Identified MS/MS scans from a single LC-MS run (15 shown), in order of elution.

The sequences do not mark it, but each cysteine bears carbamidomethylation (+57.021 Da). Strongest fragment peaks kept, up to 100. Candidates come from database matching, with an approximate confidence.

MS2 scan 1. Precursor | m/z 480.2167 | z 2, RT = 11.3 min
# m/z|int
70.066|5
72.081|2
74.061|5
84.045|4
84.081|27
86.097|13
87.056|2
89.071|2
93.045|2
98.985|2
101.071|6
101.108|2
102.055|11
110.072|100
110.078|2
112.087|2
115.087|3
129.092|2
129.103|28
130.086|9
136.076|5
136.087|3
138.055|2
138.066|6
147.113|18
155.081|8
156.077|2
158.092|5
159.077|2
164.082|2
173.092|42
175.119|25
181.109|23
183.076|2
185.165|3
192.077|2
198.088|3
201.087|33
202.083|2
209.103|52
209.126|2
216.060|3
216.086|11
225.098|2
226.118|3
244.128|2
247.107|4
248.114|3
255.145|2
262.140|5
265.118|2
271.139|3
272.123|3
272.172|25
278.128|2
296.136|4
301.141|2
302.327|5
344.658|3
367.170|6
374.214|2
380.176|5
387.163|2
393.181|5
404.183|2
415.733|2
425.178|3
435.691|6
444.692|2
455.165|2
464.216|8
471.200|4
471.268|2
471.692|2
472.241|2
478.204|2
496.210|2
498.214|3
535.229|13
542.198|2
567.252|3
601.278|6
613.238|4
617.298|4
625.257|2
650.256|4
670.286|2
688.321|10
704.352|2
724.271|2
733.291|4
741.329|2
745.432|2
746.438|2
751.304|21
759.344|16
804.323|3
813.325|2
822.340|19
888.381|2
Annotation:
84.045: Imm-E-H2O
84.081: Imm-K-NH3
101.108: Imm-K
102.055: Imm-E
110.072: Imm-H
129.103: y1-H2O
130.086: y1-NH3
147.113: y1
173.092: a2
183.076: b2-H2O
201.087: b2
244.128: a3
262.140: y2
272.123: b3
296.136: ASH internal
301.141: y5++
344.658: y6++
367.170: ASHA internal
380.176: y7++
393.181: y3
435.691: y8-H2O++
444.692: y8++
464.216: y4
478.204: b5-H2O
496.210: b5
567.252: b6
601.278: y5
741.329: y7-H2O
759.344: y7
813.325: b8
888.381: y8
Suggested sequence: AEASHAMDK [0.99]
Another precursor seems to contribute: HATDMNDR, charge 2, m/z 480.20; its peaks: y1 175.119, b2 209.103, b4 425.178, y4 535.229, y5 650.256, y6 751.304, y7 822.340

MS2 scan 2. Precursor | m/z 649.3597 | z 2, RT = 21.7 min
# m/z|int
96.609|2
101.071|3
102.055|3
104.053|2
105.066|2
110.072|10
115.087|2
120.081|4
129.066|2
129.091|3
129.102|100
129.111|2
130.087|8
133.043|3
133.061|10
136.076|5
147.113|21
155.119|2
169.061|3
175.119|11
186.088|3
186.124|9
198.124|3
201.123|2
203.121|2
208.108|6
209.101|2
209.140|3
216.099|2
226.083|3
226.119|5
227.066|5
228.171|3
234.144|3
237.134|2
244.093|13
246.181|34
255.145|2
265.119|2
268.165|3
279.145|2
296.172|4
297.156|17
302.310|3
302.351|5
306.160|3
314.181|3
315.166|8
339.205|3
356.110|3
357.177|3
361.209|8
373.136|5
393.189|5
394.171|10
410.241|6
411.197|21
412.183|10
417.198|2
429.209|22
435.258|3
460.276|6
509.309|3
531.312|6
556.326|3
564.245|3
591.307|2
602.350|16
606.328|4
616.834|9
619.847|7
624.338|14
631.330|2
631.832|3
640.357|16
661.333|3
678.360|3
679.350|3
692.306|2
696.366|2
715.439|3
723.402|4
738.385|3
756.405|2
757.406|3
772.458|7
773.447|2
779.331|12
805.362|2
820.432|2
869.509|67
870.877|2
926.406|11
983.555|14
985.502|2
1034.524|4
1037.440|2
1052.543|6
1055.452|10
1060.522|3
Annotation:
102.055: a1
129.102: y1-H2O
130.087: y1-NH3
147.113: y1
169.061: b2-H2O
186.124: GK internal
228.171: y2-H2O
246.181: y2
268.165: PGI internal
297.156: b3-H2O
315.166: b3
339.205: PGIA internal
357.177: AAVD internal
361.209: y3
410.241: PGIAA internal
411.197: b4-H2O
412.183: b4-NH3
429.209: b4
435.258: y9++
460.276: y4
509.309: PGIAAV internal
531.312: y5
556.326: y11++
602.350: y6
640.357: p-H2O++
678.360: b7-H2O
696.366: b7
715.439: y7
772.458: y8
820.432: b9-H2O
869.509: y9
983.555: y10
1034.524: b11-H2O
1052.543: b11
Suggested sequence: EGKNPGIAAVDVK [0.99]
Another precursor seems to contribute: DQEFSQEEMR, charge 2, m/z 649.77; its peaks: y1 175.119, b2 244.093, y2 306.160, b3 373.136, y4 564.245, y5 692.306, y6 779.331, y7 926.406, y8 1055.452

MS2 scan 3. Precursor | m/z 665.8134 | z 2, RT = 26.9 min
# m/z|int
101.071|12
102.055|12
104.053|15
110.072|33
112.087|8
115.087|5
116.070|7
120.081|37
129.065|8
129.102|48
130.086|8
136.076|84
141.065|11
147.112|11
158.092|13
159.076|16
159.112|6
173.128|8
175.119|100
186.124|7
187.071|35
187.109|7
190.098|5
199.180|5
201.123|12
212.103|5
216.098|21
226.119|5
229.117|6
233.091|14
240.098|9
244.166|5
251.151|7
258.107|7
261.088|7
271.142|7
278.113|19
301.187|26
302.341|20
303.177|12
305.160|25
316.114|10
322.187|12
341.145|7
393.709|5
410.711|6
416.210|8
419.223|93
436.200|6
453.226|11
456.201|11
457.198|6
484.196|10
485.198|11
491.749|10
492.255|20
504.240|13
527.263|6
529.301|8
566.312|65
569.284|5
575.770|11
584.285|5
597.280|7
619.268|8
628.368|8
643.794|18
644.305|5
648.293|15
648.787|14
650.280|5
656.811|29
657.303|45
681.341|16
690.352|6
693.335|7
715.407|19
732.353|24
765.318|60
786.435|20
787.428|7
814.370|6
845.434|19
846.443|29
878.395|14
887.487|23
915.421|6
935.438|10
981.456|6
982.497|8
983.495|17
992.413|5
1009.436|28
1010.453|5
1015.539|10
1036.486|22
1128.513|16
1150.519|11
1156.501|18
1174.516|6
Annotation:
104.053: Imm-M
112.087: Imm-R-NH3
120.081: Imm-F
136.076: Imm-Y
158.092: y1-NH3
175.119: y1
201.123: DI-CO internal
216.098: NT internal
229.117: DI internal
261.088: b2-NH3
278.113: b2
305.160: y2-NH3
322.187: y2
410.711: y6-NH3++
419.223: y6++
436.200: y3-NH3
453.226: y3
527.263: y8++
566.312: y4
575.770: y9-NH3++
584.285: y9++
650.280: b5
656.811: p-H2O++
657.303: p-NH3++
681.341: y5
765.318: b6
878.395: b7
935.438: y7-NH3
992.413: b8-NH3
1009.436: b8
1036.486: y8-NH3
1128.513: a9
1150.519: y9-NH3
1156.501: b9
Suggested sequence: YNTDRDIMFR [0.99]

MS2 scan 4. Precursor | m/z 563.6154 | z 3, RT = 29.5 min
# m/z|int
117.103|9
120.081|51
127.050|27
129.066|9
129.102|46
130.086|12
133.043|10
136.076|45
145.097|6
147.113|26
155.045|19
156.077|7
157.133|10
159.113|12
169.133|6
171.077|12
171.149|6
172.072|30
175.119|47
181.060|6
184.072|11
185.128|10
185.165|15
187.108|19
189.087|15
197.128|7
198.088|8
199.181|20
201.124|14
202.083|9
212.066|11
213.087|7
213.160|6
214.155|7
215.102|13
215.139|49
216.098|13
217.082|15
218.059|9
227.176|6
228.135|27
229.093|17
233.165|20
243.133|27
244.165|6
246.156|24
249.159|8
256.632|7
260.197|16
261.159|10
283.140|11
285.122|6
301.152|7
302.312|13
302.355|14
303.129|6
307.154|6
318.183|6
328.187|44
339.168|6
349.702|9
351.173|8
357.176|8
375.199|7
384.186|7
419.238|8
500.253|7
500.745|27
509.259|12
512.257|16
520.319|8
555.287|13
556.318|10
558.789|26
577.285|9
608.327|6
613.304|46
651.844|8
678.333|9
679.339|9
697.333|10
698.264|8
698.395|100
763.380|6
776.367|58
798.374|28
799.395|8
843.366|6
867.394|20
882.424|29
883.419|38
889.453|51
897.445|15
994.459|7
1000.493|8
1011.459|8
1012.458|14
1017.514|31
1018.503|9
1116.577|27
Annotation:
136.076: Imm-Y
155.045: b2-NH3
172.072: b2
175.119: y1
246.156: y2
256.632: y4++
283.140: NSV-H2O internal
301.152: NSV internal
303.129: TNS internal
307.154: y5++
375.199: y3
500.253: y8-H2O++
500.745: y8-NH3++
509.259: y8++
512.257: y4
558.789: y9++
608.327: y10++
613.304: y5
651.844: y11++
776.367: y6
889.453: y7
1017.514: y8
1116.577: y9
Suggested sequence: GNTNSVVQLYTHEAR [0.99]
Another precursor seems to contribute: IEGFTSDDLK, charge 2, m/z 562.78; its peaks: y1 147.113, b2 243.133, y2 260.197, y5 577.285, y6 678.333, y8 882.424, y9 1011.459

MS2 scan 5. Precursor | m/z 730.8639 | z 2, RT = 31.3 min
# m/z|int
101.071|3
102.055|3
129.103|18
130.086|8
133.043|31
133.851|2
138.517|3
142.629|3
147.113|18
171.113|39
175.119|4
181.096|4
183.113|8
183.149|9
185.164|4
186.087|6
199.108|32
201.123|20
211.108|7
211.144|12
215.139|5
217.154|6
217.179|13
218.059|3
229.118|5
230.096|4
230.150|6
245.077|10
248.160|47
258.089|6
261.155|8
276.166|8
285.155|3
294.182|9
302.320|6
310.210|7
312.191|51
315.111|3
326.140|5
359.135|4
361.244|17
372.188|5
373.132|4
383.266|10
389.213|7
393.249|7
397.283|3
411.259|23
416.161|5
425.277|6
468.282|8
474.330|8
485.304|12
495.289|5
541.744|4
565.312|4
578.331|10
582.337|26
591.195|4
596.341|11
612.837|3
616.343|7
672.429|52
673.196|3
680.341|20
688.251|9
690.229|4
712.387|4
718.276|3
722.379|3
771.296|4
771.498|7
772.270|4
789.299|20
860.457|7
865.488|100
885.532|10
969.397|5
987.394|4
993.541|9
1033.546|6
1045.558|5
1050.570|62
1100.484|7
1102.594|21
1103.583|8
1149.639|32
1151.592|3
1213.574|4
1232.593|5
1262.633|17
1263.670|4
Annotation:
129.103: y1-H2O
130.086: y1-NH3
133.043: Imm-C(cam)
147.113: y1
171.113: a2
181.096: b2-H2O
199.108: b2
230.150: y2-H2O
248.160: y2
294.182: PTL-H2O internal
312.191: PTL internal
315.111: PCG internal
359.135: b3
361.244: y3
411.259: VPTL internal
416.161: b4
425.277: PTLI internal
474.330: y4
672.429: y6
673.196: b6-NH3
680.341: y12++
688.251: PCGCNV internal
690.229: b6
771.296: b7-H2O
771.498: y7
772.270: b7-NH3
789.299: b7
885.532: y8
969.397: b9-H2O
987.394: b9
1045.558: y9
1100.484: b10
1102.594: y10
1213.574: b11
1262.633: y11
Suggested sequence: TPCGCNVPTLITK [0.99]

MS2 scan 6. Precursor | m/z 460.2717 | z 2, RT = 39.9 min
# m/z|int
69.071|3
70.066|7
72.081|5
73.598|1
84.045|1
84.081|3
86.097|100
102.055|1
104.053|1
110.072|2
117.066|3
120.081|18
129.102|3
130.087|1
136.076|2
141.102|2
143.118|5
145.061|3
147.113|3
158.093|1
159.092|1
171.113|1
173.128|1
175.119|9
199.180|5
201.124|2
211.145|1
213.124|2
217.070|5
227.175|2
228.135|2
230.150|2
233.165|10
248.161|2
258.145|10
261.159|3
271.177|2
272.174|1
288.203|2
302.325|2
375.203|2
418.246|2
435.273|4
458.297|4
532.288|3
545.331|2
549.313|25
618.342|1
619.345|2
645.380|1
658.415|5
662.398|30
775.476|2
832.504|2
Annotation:
86.097: Imm-L/I
117.066: a2
120.081: Imm-F
143.118: GI-CO internal
145.061: b2
158.093: y1-NH3
171.113: GI internal
175.119: y1
199.180: II-CO internal
227.175: II internal
228.135: IN internal
230.150: a3
233.165: FI-CO internal
258.145: b3
261.159: FI internal
271.177: y2-NH3
288.203: y2
375.203: INF internal
418.246: y3-NH3
435.273: y3
532.288: y4-NH3
549.313: y4
662.398: y5
775.476: y6
832.504: y7
Suggested sequence: SGIINFIR [0.99]

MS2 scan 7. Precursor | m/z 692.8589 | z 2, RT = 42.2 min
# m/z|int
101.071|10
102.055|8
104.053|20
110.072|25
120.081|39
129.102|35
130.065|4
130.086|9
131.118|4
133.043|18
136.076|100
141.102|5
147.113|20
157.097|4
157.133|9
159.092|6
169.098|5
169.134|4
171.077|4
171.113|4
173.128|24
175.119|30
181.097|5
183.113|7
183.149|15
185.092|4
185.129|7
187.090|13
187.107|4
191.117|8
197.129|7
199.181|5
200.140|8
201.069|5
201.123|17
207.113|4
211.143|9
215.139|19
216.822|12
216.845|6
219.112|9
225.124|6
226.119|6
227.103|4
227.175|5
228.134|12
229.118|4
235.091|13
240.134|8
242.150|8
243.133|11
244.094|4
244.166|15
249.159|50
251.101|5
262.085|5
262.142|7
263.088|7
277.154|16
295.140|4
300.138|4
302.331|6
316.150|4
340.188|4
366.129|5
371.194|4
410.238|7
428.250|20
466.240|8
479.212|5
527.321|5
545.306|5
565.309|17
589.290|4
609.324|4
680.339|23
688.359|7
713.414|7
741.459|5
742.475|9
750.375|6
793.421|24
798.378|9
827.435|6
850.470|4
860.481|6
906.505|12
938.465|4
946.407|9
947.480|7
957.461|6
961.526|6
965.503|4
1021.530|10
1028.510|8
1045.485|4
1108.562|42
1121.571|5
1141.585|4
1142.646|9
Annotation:
101.071: Imm-Q
136.076: Imm-Y
175.119: y1
249.159: a2
277.154: b2
316.150: SDI internal
366.129: YSD internal
466.240: y3
479.212: b4
565.309: y4
680.339: y5
793.421: y6
906.505: y7
1021.530: y8
1108.562: y9
Suggested sequence: LYSDILDVYQR [0.99]

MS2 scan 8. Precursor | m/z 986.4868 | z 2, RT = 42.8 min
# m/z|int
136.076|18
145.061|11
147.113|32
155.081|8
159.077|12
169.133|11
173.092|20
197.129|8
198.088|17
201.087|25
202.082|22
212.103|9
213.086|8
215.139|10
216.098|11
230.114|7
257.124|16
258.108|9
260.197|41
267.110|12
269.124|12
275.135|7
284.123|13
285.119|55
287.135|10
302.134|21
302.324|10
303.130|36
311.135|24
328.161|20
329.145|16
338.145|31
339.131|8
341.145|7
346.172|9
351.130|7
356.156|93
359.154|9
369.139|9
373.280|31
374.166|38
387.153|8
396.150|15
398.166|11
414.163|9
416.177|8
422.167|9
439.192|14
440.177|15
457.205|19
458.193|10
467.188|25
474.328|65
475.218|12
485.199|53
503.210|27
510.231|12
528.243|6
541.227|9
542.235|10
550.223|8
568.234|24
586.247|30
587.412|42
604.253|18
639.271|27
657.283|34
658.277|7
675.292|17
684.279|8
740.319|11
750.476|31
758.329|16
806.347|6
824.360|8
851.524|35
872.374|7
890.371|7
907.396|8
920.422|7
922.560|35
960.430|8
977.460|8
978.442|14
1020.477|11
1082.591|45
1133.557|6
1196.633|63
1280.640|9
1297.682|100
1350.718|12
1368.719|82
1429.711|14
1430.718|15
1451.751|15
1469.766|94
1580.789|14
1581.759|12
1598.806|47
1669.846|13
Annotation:
136.076: Imm-Y
145.061: b2
147.113: y1
155.081: TA-H2O internal
159.077: GT internal
173.092: TA internal
197.129: LT-H2O internal
198.088: TN-H2O internal
201.087: AE internal
202.082: b3
212.103: GTA-H2O internal
215.139: LT internal
216.098: TN internal
230.114: GTA internal
260.197: y2
269.124: ATN-H2O internal
275.135: a4
284.123: TAE-H2O internal
285.119: b4-H2O
287.135: ATN internal
302.134: TAE internal
303.130: b4
346.172: a5
356.156: b5-H2O
359.154: GTAE internal
373.280: y3
374.166: b5
474.328: y4
475.218: a6
485.199: b6-H2O
503.210: b6
586.247: b7-H2O
587.412: y5
604.253: b7
657.283: b8-H2O
675.292: b8
750.476: y6
758.329: b9-H2O
851.524: y7
872.374: b10-H2O
922.560: y8
1082.591: y9
1196.633: y10
1297.682: y11
1350.718: y12-H2O
1368.719: y12
1451.751: y13-H2O
1469.766: y13
1580.789: y14-H2O
1598.806: y14
1669.846: y15
Suggested sequence: SGGTAETATNCATYLTLLK [0.99]

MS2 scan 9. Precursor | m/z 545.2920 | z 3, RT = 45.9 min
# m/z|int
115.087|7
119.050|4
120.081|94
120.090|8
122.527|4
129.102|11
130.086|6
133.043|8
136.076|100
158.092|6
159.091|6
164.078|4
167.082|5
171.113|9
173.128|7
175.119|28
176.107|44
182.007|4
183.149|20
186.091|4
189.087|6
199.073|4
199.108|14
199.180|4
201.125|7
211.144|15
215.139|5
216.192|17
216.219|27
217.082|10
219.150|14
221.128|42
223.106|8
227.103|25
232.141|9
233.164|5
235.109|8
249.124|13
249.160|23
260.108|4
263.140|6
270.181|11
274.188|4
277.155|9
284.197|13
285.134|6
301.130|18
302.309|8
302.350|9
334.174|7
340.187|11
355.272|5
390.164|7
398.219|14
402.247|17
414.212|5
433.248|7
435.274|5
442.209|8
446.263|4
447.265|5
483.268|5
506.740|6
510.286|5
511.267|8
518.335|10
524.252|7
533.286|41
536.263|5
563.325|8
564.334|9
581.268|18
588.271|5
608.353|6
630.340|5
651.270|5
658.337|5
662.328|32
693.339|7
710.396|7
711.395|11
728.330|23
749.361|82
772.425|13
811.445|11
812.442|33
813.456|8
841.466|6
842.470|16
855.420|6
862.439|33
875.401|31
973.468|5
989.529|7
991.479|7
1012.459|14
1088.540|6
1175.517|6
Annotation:
136.076: Imm-Y
158.092: y1-NH3
171.113: b2
175.119: y1
270.181: GIV internal
274.188: y2
284.197: b3
340.187: PEI internal
390.164: YPE internal
402.247: y3
433.248: GIVY internal
533.286: y4
536.263: y9-NH3++
662.328: y5
749.361: y6
772.425: b7
862.439: y7
973.468: y8-H2O
991.479: y8
1088.540: y9
Suggested sequence: LGIVYPEISEMQVR [0.99]

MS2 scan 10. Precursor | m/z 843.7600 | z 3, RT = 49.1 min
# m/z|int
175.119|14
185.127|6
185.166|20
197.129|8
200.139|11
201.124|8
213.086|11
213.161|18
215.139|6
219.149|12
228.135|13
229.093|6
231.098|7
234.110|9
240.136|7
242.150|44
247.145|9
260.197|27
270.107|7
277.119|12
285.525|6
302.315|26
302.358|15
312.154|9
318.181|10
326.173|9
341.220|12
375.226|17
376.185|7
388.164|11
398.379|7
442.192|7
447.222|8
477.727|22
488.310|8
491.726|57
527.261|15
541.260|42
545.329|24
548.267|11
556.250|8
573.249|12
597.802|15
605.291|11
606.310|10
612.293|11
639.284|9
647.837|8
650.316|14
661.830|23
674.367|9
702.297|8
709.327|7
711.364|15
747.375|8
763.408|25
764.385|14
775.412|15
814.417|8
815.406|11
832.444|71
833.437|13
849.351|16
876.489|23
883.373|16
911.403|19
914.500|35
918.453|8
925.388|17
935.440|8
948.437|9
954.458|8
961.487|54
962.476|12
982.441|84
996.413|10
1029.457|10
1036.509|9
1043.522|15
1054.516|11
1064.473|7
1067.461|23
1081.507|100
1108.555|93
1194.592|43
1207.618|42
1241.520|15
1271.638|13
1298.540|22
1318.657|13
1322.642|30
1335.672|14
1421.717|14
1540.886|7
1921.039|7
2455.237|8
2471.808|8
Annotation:
185.166: a2
200.139: QV-CO internal
213.086: TE-H2O internal
213.161: b2
219.149: VF-CO internal
228.135: QV internal
231.098: TE internal
242.150: LQ internal
247.145: VF internal
260.197: y2
277.119: FE internal
341.220: VLQ internal
375.226: y3
376.185: VFE internal
488.310: y4
491.726: b9++
541.260: b10++
545.329: y5
597.802: b11++
639.284: b5
661.830: b12++
674.367: y6
711.364: b13++
775.412: y7
814.417: y8-H2O
815.406: y8-NH3
832.444: y8
911.403: b8
961.487: y9
982.441: b9
1064.473: b10-NH3
1081.507: b10
1108.555: y10
1194.592: b11
1207.618: y11
1318.657: y12-NH3
1322.642: b12
1335.672: y12
1421.717: b13
Suggested sequence: VLECHGSQAVLQVFEGTEGLDIK [0.99]

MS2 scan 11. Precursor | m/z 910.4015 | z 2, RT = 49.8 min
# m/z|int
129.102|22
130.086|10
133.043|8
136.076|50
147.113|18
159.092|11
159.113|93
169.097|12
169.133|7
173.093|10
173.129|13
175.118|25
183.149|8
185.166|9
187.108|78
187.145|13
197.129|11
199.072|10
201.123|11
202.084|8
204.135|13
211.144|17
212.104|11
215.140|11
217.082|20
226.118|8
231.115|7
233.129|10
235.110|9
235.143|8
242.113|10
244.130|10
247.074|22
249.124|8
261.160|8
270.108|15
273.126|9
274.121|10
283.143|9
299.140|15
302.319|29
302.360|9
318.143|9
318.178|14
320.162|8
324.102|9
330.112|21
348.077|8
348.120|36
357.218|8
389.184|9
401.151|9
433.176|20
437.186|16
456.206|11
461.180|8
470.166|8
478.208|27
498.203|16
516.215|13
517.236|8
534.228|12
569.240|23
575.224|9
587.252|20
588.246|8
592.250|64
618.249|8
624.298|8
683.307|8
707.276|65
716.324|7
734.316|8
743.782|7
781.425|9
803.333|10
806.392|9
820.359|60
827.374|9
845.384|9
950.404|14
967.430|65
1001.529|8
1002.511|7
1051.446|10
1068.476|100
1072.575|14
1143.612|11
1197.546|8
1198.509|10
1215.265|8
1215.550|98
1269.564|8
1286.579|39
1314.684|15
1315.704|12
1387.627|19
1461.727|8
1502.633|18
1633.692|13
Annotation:
129.102: y1-H2O
130.086: y1-NH3
133.043: Imm-C(cam)
147.113: y1
159.113: a2
169.097: b2-H2O
173.093: TA internal
187.108: b2
199.072: DT-H2O internal
204.135: y2
217.082: DT internal
231.115: VM internal
247.074: MD internal
249.124: FT internal
261.160: FL internal
318.143: b3
318.178: y3
320.162: TAF internal
330.112: MDT-H2O internal
348.120: MDT internal
433.176: b4
461.180: y4-NH3
478.208: y4
516.215: b5-H2O
534.228: b5
575.224: y5-NH3
587.252: b6-H2O
592.250: y5
707.276: y6
734.316: b7-H2O
803.333: y7-NH3
820.359: y7
950.404: y8-NH3
967.430: y8
1051.446: y9-NH3
1068.476: y9
1197.546: y10-H2O
1198.509: y10-NH3
1215.550: y10
1269.564: y11-NH3
1286.579: y11
1387.627: y12
1502.633: b13
1633.692: y14
Suggested sequence: SVMDTAFTFLDNCNGK [0.99]

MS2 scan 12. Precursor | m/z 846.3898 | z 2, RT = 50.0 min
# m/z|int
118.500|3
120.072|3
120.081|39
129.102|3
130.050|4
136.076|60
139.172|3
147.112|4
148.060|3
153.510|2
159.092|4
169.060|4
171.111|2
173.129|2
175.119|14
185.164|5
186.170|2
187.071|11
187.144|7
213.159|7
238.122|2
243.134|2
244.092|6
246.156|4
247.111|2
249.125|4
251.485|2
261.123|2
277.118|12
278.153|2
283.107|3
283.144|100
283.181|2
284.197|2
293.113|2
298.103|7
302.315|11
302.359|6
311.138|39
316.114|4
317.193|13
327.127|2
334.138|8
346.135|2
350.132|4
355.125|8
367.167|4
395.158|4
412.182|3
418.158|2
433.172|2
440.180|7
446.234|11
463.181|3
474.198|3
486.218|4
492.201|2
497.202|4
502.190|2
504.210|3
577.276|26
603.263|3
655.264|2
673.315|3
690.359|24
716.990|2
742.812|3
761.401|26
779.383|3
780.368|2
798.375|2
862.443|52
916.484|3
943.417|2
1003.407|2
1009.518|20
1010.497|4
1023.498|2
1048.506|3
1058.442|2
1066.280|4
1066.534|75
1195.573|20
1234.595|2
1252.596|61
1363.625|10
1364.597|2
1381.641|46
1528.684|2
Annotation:
120.081: Imm-F
136.076: Imm-Y
169.060: EG-H2O internal
175.119: y1
187.071: EG internal
244.092: GEG internal
246.156: y2
249.125: FT internal
277.118: FE internal
283.144: a2
298.103: EGE-H2O internal
311.138: b2
316.114: EGE internal
317.193: y3
334.138: FEG internal
412.182: a3
440.180: b3
446.234: y4
463.181: FEGE internal
497.202: b4
577.276: y5
690.359: y6
761.401: y7
862.443: y8
1009.518: y9
1066.534: y10
1195.573: y11
1234.595: y12-H2O
1252.596: y12
1363.625: y13-H2O
1381.641: y13
Suggested sequence: YFEGEGFTALMEAAR [0.99]

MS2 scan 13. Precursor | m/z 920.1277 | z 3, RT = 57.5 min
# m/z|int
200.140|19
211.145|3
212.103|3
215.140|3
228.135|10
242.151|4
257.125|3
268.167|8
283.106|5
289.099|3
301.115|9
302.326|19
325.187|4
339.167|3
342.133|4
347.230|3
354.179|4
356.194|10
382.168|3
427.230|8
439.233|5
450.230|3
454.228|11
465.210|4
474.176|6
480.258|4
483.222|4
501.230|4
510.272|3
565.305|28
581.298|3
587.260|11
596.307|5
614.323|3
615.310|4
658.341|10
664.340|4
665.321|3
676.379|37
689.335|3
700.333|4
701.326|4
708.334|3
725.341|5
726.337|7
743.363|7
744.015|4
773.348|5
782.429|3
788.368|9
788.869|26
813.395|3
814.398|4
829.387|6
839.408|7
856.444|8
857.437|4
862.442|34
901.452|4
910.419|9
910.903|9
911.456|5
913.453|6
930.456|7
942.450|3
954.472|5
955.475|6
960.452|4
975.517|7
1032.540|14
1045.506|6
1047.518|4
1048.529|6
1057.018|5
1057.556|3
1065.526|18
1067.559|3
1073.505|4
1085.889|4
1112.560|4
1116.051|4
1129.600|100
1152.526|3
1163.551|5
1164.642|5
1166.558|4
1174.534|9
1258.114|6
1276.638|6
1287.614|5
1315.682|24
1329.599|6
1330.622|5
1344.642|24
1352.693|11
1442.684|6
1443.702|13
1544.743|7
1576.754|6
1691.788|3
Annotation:
200.140: a2
228.135: b2
325.187: PLN internal
339.167: b3-NH3
347.230: y3
356.194: b3
427.230: b4
510.272: b5-H2O
913.453: y8-NH3
930.456: y8
960.452: y17++
1045.506: y9
1057.018: y19-NH3++
1065.526: y19++
1067.559: b10
1116.051: y20++
1166.558: y21++
1174.534: y10
1287.614: y11
1315.682: b12
1344.642: y12
1443.702: y13
1544.743: y14
Suggested sequence: NLQATTPLNNFTVGIEDDVTHMSLK [0.99]
Another precursor seems to contribute: EGNVTLELGCQQIWPGLGEPVASFR, charge 3, m/z 919.79; its peaks: b3 301.115, y4 480.258, b5 501.230, y6 676.379, b8 856.444, y8 862.442, y9 975.517, y10 1032.540, y11 1129.600, b12 1329.599, b13 1442.684

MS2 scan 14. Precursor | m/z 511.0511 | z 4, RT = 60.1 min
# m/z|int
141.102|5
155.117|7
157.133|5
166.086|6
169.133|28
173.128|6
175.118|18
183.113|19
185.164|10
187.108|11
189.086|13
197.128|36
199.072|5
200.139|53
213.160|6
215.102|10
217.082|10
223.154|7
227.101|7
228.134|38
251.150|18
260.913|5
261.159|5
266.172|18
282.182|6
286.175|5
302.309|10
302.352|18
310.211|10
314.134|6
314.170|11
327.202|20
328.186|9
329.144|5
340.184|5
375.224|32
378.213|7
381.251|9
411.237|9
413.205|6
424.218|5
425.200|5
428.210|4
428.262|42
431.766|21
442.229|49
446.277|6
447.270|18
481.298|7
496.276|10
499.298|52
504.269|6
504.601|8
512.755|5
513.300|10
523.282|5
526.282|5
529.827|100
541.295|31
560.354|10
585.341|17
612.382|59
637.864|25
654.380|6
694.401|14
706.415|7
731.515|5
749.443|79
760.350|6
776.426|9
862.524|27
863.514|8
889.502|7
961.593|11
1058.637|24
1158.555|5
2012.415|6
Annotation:
169.133: PV-CO internal
175.118: y1
185.164: LV-CO internal
187.108: VD-CO internal
189.086: SE-CO internal
197.128: PV internal
199.072: SE-H2O internal
200.139: a2
213.160: LV internal
215.102: VD internal
217.082: SE internal
223.154: IH-CO internal
227.101: EP internal
228.134: b2
251.150: IH internal
282.182: LAP internal
310.211: PVI internal
314.134: SEP internal
314.170: VDV internal
327.202: b3
328.186: LVD internal
375.224: y7++
411.237: y4-NH3
413.205: SEPV internal
424.218: b4-H2O
425.200: b4-NH3
428.262: y4
431.766: y8++
442.229: b4
447.270: PVIH internal
481.298: y9++
499.298: y5
513.300: a5
523.282: b5-H2O
529.827: y10++
541.295: b5
560.354: PVIHL internal
585.341: y11-H2O++
612.382: y6
637.864: y12++
654.380: b6
694.401: y13++
749.443: y7
862.524: y8
961.593: y9
1058.637: y10
Suggested sequence: NLVDVILSEPVIHLAPGVR [0.99]

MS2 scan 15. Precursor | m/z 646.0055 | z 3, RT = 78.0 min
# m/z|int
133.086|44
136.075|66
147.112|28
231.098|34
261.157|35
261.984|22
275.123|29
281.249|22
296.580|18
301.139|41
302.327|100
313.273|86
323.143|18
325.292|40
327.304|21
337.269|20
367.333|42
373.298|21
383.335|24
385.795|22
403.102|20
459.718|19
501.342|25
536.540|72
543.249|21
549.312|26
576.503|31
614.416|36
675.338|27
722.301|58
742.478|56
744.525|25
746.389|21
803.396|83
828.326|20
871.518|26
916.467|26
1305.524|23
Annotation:
147.112: y1
275.123: b2
459.718: b9-H2O++
501.342: y5
614.416: y6
722.301: b7
742.478: y8
871.518: y9
Suggested sequence: HHMASTGLTEEGALLAGIK [0.90]

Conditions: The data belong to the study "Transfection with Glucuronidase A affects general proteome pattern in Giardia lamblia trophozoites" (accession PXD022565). The biological source of the sample is Giardia duodenalis assemblage B. Sample details: strain: WBC6; material: trophozoites; genotype: wild type (untransfected); medium: modified TYI-S-33. Digestion of the proteins employed trypsin. Peptides were fragmented with HCD and the spectra were recorded on Q Exactive HF.